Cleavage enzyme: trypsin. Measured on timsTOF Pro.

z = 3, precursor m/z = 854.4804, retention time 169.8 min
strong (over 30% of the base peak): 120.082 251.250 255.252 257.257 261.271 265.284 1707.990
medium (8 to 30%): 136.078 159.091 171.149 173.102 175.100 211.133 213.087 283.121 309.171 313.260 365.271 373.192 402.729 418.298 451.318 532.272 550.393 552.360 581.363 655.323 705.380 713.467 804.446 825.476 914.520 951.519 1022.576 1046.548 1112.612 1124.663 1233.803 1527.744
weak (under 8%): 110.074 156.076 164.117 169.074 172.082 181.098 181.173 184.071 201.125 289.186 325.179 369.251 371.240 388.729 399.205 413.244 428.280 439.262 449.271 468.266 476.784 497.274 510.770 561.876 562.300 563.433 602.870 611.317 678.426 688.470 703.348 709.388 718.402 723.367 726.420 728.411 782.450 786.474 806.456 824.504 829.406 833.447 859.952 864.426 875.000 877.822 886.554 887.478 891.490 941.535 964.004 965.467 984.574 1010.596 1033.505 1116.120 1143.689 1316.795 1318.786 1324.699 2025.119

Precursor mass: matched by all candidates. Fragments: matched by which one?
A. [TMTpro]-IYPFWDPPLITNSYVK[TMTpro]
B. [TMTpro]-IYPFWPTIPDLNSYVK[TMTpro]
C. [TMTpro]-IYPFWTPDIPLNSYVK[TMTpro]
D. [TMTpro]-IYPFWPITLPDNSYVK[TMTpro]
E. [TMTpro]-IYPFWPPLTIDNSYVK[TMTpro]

Option C.

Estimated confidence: 99%
Peaks accounted for:
mz,ion
120.082,immonium F
136.078,immonium Y
159.091,immonium W
418.298,b1
451.318,y1
550.393,y2
581.363,b2
678.426,b3
825.476,b4
914.520,y5
1010.596,y6-17
1112.612,b6
1124.663,y7
1324.699,b8